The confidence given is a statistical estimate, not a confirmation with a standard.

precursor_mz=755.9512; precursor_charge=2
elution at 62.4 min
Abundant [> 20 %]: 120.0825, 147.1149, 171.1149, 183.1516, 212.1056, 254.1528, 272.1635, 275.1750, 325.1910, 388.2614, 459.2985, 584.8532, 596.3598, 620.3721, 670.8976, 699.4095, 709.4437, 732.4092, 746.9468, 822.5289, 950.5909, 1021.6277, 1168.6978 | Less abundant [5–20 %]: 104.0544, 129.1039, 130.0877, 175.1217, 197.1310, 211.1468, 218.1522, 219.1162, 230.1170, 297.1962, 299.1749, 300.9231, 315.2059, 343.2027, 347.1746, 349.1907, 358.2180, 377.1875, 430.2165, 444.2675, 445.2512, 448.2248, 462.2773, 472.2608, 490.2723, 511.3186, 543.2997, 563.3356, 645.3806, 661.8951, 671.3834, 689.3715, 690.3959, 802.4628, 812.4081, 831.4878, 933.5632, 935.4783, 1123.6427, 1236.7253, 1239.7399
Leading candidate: IGTAFAQILHALGAK [0.99]
Error: +14.0 ppm
Matched intensity: 79%
Backbone bonds with an ion: 14 of 14
Neutral mass: 1509.888 Da
Order taken from the database: none
Fragment matches:
m/z 147.11: y1
m/z 218.15: y2
m/z 275.18: y3
m/z 388.26: y4
m/z 459.30: y5
m/z 596.36: y6
m/z 709.44: y7
m/z 822.53: y8
m/z 950.59: y9
m/z 1021.63: y10
m/z 511.32: y10^2+
m/z 1168.70: y11
m/z 584.85: y11^2+
m/z 1239.74: y12
m/z 620.37: y12^2+
m/z 670.90: y13^2+
m/z 699.41: y14^2+
m/z 171.11: b2
m/z 272.16: b3
m/z 343.20: b4
m/z 490.27: b5
m/z 689.37: b7
m/z 802.46: b8
m/z 1123.64: b11
m/z 1236.73: b12
m/z 129.10: y1-H2O
m/z 130.09: y1-NH3
m/z 933.56: y9-NH3
m/z 661.90: y13-H2O^2+
m/z 690.40: y14-H2O^2+
m/z 254.15: b3-H2O
m/z 325.19: b4-H2O
m/z 472.26: b5-H2O
m/z 543.30: b6-H2O
m/z 315.21: a4
m/z 462.28: a5
m/z 746.95: prec-H2O^2+
m/z 212.11: int GTA-H2O
m/z 219.12: int AF
m/z 230.12: int GTA
m/z 347.17: int FAQ
m/z 377.19: int GTAF
m/z 120.08: Imm-F

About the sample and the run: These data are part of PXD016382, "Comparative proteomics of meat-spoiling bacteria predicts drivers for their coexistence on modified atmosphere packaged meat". Conditions of this sample: material: bacterial cells; medium: meat simulation medium; time: exponential growth phase. Protease for the digest: trypsin. Measured on Q Exactive HF-X (HCD).